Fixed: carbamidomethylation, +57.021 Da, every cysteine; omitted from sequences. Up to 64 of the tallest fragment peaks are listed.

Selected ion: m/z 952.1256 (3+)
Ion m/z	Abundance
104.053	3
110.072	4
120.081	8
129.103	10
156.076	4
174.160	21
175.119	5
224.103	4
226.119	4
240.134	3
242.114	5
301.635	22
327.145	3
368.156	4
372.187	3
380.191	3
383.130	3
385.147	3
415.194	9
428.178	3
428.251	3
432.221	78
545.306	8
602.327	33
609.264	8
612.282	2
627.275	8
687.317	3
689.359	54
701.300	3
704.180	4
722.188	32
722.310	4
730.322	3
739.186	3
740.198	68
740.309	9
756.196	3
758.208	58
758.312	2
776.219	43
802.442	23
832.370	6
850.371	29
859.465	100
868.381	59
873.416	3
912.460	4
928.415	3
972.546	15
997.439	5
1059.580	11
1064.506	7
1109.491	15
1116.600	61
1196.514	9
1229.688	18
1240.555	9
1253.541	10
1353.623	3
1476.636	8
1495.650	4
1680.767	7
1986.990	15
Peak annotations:
m/z 175.119: y1
m/z 432.221: y4
m/z 545.306: y5
m/z 602.327: y6
m/z 689.359: y7
m/z 802.442: y8
m/z 859.465: y9
m/z 972.546: y10
m/z 1059.580: y11
m/z 1116.600: y12
m/z 1229.688: y13
m/z 1986.990: y22
m/z 242.114: b3
m/z 428.178: b5
m/z 868.381: b11
m/z 1109.491: b14
m/z 1196.514: b15
m/z 1253.541: b16
m/z 415.194: y4-17
m/z 224.103: b3-18
m/z 722.310: b9-18
m/z 850.371: b11-18
m/z 1476.636: b19-18
m/z 226.119: internal GPA
m/z 104.053: immonium M
Match: GPSGESGPAGAP[Oxidation]GASGPSGMLGSLGISGLP[Oxidation]GSR
How sure: moderate, 70%

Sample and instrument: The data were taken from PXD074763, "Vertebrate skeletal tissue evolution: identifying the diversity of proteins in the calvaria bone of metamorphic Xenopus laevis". Origin (species): Xenopus laevis. The study characterises the protein composition of calvaria (frontoparietal) bone from metamorphic Xenopus laevis tadpoles, to compare variation between sister proteins produced by gene duplication. Bone matrix proteins were extracted sequentially with guanidine (E1) and then EDTA (E2) and analysed by shotgun proteomics. The protease here was trypsin. Spectra were acquired on Q Exactive HF-X. Note that fragments of known charge are reported as if singly charged.